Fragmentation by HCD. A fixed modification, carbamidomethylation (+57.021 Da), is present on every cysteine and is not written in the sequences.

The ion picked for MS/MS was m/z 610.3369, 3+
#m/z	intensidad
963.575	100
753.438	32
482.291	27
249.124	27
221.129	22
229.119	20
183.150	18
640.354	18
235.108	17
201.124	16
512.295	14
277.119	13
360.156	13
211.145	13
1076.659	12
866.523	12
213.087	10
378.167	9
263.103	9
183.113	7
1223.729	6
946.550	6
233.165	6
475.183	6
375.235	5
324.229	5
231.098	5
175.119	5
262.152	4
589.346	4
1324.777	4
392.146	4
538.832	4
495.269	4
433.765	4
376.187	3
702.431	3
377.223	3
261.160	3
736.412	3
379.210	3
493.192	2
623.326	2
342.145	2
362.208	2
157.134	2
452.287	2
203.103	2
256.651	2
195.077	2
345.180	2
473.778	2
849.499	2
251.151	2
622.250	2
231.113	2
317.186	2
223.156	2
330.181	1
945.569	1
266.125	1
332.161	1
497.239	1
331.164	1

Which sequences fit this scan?
LDFETFLPILQHISR
ID confidence: 0.99
Also possible: n/a

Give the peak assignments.
175.119 [y_1] | 183.150 [internal LP-28] | 201.124 [a_2] | 203.103 [internal ET-28] | 211.145 [internal LP] | 213.087 [internal ET-18] | 221.129 [internal TF-28] | 223.156 [internal HI-28] | 229.119 [b_2] | 231.098 [internal ET] | 231.113 [internal TF-18] | 233.165 [internal FL-28] | 235.108 [internal DF-28] | 249.124 [internal TF] | 251.151 [internal HI] | 256.651 [y_4^2] | 261.160 [internal FL] | 262.152 [y_2] | 263.103 [internal DF] | 266.125 [internal QH] | 277.119 [internal FE] | 324.229 [internal LPI] | 360.156 [internal FET-18] | 362.208 [internal TFL] | 375.235 [y_3] | 376.187 [b_3] | 377.223 [y_6^2] | 378.167 [internal FET] | 379.210 [internal LQH] | 392.146 [internal DFE] | 433.765 [y_7^2] | 452.287 [internal PILQ] | 473.778 [y_8-17^2] | 482.291 [y_8^2] | 493.192 [internal DFET] | 495.269 [y_4-17] | 512.295 [y_4] | 538.832 [y_9^2] | 589.346 [internal PILQH] | 623.326 [y_5-17] | 640.354 [y_5] | 702.431 [internal PILQHI] | 736.412 [y_6-17] | 753.438 [y_6] | 849.499 [y_7-17] | 866.523 [y_7] | 945.569 [y_8-18] | 946.550 [y_8-17] | 963.575 [y_8] | 1076.659 [y_9] | 1223.729 [y_10] | 1324.777 [y_11]

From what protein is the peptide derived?
Myosin light chain 4 (MYL4, P12829), residues 111 to 125.

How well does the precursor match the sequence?
The error is +0.3 ppm, given a calculated m/z of 610.3367.

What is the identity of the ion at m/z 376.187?
Ion: b_3. m/z: 376.187. Corresponds to the first 3 residues (LDF), charge 1+.